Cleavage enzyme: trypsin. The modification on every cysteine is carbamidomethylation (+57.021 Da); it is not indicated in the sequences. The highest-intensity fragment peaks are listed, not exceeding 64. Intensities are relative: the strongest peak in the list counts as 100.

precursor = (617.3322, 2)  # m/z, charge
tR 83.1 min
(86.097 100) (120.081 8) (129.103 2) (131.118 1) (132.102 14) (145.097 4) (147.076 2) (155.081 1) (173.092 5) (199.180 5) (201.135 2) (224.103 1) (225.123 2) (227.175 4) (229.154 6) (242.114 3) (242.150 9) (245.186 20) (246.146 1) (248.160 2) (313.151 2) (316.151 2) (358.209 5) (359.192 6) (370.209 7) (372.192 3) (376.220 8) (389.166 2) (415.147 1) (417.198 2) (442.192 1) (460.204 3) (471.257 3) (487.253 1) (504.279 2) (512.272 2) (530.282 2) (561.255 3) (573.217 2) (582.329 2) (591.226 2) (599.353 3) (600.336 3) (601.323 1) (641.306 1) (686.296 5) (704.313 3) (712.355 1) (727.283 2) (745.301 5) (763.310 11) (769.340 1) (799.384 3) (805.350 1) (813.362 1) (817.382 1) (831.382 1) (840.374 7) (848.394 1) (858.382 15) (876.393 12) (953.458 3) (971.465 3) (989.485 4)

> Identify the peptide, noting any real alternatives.
ATSAETSDLLLL (99%)

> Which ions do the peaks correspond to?
immonium L/I 86.097
y1 132.102
a2 145.097
b2-18 155.081
b2 173.092
y2-18 227.175
b3-18 242.114
y2 245.186
b4-18 313.151
int(SDL) 316.151
int(TSAE) 389.166
int(TSDL) 417.198
b5-18 442.192
b5 460.204
b6 561.255
b8-18 745.301
b8 763.310
a9 848.394
b9-18 858.382
b9 876.393
b10-18 971.465
b10 989.485

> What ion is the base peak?
m/z 86.097 represents immonium L/I, namely the immonium ion of leucine or isoleucine.

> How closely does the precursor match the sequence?
Calculation gives m/z 617.3323, hence an error of -0.1 ppm.

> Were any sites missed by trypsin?
Zero missed sites.